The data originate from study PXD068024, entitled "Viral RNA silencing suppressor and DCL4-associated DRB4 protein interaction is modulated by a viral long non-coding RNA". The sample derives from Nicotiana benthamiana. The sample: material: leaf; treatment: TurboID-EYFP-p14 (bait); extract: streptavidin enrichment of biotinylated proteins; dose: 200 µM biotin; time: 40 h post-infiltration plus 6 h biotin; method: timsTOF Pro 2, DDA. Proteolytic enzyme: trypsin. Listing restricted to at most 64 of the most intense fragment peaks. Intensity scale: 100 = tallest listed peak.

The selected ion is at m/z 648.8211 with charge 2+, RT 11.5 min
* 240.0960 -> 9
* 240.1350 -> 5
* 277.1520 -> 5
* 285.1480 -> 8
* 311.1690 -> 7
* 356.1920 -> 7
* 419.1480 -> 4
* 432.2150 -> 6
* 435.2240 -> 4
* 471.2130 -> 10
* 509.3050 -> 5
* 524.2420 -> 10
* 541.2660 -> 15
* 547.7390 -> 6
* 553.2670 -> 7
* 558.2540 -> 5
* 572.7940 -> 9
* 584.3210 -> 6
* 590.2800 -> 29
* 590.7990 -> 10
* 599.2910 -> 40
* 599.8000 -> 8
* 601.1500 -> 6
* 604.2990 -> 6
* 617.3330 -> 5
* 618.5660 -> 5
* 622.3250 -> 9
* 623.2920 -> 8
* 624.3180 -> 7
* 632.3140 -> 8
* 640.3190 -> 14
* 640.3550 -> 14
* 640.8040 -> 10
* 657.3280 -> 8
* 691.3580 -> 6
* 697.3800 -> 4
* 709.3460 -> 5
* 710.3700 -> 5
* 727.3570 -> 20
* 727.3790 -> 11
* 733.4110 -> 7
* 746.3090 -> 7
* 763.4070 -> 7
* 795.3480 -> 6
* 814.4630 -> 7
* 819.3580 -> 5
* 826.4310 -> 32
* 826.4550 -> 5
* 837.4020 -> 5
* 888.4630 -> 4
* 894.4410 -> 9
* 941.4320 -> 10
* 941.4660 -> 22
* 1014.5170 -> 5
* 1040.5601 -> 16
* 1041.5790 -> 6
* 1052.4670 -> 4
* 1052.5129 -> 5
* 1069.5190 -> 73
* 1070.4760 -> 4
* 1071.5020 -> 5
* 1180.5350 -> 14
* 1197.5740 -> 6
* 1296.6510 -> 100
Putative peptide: VQGADVSVYGSSK (prob. 99%)
PTMs: none
Elemental formula: C55H89N15O21
Mass error: -6.2 ppm
Backbone bonds with an ion: 7 of 12
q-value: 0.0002
Observed mass: 1295.628 Da
Annotation: b4 = 356.1920; b5 = 471.2130; y5-NH3 = 524.2420; y5 = 541.2660; b6-NH3 = 553.2670; y12-H2O^2 = 590.2800; y12^2 = 599.2910; y6-H2O = 622.3250; y6-NH3 = 623.2920; y6 = 640.3190; b7 = 657.3280; y7-H2O = 709.3460; y7 = 727.3570; y8 = 826.4310; y9 = 941.4660; y11 = 1069.5190; y12-NH3 = 1180.5350; y12 = 1197.5740; precursor = 1296.6510